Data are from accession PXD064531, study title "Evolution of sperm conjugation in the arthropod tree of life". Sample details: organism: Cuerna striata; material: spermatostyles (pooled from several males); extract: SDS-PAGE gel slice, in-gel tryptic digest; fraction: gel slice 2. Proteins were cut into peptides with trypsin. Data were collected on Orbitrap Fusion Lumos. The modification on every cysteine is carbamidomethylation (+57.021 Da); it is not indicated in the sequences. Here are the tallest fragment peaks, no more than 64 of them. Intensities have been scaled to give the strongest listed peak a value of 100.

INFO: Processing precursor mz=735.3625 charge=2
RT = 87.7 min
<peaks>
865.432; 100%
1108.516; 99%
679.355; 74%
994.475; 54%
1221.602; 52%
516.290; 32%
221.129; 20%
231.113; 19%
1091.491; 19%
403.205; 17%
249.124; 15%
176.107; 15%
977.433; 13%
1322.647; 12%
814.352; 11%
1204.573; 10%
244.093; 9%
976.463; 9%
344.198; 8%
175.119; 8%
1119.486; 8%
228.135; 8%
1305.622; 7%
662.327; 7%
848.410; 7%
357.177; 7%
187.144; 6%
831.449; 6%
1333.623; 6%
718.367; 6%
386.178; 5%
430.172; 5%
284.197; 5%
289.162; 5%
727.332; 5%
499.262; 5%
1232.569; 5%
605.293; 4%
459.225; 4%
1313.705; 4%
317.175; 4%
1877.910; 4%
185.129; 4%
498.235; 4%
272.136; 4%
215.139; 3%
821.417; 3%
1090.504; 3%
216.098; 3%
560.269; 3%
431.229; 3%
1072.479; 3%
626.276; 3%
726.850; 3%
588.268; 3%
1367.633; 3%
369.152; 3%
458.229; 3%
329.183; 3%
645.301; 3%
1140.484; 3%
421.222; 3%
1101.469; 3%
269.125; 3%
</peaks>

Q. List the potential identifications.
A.
1) FTLNEWYLNNR: very high

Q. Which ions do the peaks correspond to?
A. 175.12 -> y(1), 187.14 -> TL-CO internal, 215.14 -> TL internal, 216.10 -> NE-CO internal, 221.13 -> a(2), 228.14 -> LN internal, 231.11 -> b(2)-H2O, 244.09 -> NE internal, 249.12 -> b(2), 272.14 -> y(2)-NH3, 289.16 -> y(2), 329.18 -> TLN internal, 344.20 -> b(3)-H2O, 357.18 -> LNE internal, 386.18 -> y(3)-NH3, 403.21 -> y(3), 430.17 -> NEW internal, 459.23 -> b(4)-NH3, 499.26 -> y(4)-NH3, 516.29 -> y(4), 588.27 -> b(5)-NH3, 605.29 -> b(5), 662.33 -> y(5)-NH3, 679.36 -> y(5), 726.85 -> parent-NH3 2+, 848.41 -> y(6)-NH3, 865.43 -> y(6), 976.46 -> y(7)-H2O, 994.48 -> y(7), 1090.50 -> y(8)-H2O, 1091.49 -> y(8)-NH3, 1108.52 -> y(8), 1204.57 -> y(9)-NH3, 1221.60 -> y(9), 1305.62 -> y(10)-NH3, 1322.65 -> y(10)